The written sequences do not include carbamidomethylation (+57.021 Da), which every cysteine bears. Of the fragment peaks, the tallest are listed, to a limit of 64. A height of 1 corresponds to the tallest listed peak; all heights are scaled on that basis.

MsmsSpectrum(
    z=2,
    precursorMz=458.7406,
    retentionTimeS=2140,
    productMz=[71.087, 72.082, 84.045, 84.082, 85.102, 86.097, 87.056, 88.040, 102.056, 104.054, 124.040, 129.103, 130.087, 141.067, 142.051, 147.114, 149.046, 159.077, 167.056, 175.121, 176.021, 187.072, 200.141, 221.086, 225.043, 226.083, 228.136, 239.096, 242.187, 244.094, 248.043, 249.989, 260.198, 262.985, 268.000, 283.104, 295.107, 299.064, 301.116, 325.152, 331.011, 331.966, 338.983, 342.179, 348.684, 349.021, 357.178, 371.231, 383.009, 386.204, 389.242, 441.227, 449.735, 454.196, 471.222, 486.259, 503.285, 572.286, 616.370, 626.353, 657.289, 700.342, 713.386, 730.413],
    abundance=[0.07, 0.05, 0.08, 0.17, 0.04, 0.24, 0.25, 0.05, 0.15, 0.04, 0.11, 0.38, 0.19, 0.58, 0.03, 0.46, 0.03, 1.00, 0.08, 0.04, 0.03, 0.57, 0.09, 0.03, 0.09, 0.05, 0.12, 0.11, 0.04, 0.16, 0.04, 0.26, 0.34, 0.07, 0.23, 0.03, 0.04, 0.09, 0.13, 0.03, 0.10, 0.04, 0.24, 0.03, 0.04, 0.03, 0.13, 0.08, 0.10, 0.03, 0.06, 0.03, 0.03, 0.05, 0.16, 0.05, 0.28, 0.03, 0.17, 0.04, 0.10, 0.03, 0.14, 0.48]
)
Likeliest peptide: GGINGEQ[Deamidated]IK
Probability: 80%
Next best: GGIN[Deamidated]GEQIK, probability 20%
The site of the modification is ambiguous.
Fragment matches (first sequence): 147.114 = y1 +K; 260.198 = y2 +I; 389.242 = y3 +Q[Deamidated]; 228.136 = b3 +GGI; 342.179 = b4 +N; 657.289 = b7 +GEQ[Deamidated]; 129.103 = y1-H2O; 130.087 = y1-NH3; 242.187 = y2-H2O; 371.231 = y3-H2O; 325.152 = b4-NH3; 87.056 = a2; 200.141 = a3; 449.735 = precursor-H2O++; 283.104 = int. NGE-H2O; 301.116 = int. NGE; 84.045 = imm(E-H2O); 84.082 = imm(K-NH3); 86.097 = imm(L/I); 102.056 = imm(E)

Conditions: Proteins were cut into peptides with trypsin. Source instrument: Q Exactive.